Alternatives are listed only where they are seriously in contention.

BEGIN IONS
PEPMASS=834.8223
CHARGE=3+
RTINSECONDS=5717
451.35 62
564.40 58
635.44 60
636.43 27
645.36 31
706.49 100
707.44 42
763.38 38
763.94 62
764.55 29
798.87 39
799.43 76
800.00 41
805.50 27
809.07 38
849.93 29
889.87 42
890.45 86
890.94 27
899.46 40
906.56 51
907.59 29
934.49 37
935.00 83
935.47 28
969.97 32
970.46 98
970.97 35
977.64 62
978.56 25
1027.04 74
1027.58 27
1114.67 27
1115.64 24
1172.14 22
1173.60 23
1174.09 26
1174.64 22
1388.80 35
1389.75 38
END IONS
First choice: (+304.21)-SLGSDNAINIVHATVAALK(+304.21) (prob. 99%)
Modifications: a TMTpro tag on the N-terminus and a TMTpro tag on K19
Molecular formula: C98[13C]14H190N26[15N]4O33
Calculated mass: 2501.4463 Da
Precursor mass error: -0.5 ppm
Matched intensity: 60%
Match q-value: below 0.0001
From protein: Small ribosomal subunit protein uS5 (rpsE, A0A291QDF2)
Position in protein: 149-167
Protein's organism: Streptomyces formicae
Order not shown by the fragments: S1-G3, S4-I10
Fragment annotation: {"y_4": 706.49, "b_16++": 935.00, "b_13++": 799.43, "b_18++": 1027.04, "y_1": 451.35, "y_7": 977.64, "y_3": 635.44, "y_2": 564.40, "y_6": 906.56, "y_4 isotope": 707.44, "b_15++": 899.46, "b_12++": 763.38, "y_16++": 970.97, "b_11": 1388.80, "b_17++": 969.97, "b_10++": 645.36, "b_14++": 849.93, "y_6 isotope": 907.59, "y_5": 805.50, "y_3 isotope": 636.43, "y_8": 1114.67, "y_7 isotope": 978.56}

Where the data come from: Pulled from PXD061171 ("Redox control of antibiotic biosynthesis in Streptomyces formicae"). Sample organism: Streptomyces formicae. Experimental condition: material: whole-cell biomass; medium: SFM agar; time: 5 days growth. The digesting enzyme was trypsin. Acquired on Orbitrap Eclipse with CID. Fragment m/z values are accurate only to about 0.5.